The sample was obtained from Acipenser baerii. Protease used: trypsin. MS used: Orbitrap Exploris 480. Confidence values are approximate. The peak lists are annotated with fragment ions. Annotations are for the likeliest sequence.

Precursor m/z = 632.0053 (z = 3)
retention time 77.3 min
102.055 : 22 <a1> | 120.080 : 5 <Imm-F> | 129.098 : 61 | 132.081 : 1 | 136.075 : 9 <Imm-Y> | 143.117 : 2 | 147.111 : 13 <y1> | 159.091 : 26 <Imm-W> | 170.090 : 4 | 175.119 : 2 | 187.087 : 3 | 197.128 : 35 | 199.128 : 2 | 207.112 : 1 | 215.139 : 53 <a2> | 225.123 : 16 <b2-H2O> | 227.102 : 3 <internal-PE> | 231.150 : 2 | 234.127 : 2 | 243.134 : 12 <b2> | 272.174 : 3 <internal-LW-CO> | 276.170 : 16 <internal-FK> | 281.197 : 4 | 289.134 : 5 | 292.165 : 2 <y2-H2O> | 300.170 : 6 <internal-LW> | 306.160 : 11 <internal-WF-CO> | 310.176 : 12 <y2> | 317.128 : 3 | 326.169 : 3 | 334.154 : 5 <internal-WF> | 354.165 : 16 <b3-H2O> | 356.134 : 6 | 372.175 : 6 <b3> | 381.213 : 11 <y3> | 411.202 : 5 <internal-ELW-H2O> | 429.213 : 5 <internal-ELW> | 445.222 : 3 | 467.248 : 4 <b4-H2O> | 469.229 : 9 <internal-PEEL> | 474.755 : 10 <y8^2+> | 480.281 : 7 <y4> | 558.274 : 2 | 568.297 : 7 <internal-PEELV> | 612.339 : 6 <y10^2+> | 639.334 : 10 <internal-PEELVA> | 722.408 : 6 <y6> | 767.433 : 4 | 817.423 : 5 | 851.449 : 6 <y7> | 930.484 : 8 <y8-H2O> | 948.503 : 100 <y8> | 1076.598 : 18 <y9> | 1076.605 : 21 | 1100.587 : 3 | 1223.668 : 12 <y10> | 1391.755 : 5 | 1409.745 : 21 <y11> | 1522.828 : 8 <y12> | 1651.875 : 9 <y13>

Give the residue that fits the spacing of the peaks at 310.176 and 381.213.
The distance between the peaks is 71.037, which fits the residue mass of alanine (A), 71.037.

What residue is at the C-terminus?
K (lysine).

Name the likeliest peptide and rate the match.
EIELWFKPEELVAYK (99%)

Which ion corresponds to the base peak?
The ion observed at m/z 948.503 is y8. It represents the last 8 residues (PEELVAYK), charge 1+.

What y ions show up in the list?
y1, y2, y3, y4, y6, y7, y8, y9, y10, y11, y12 and y13.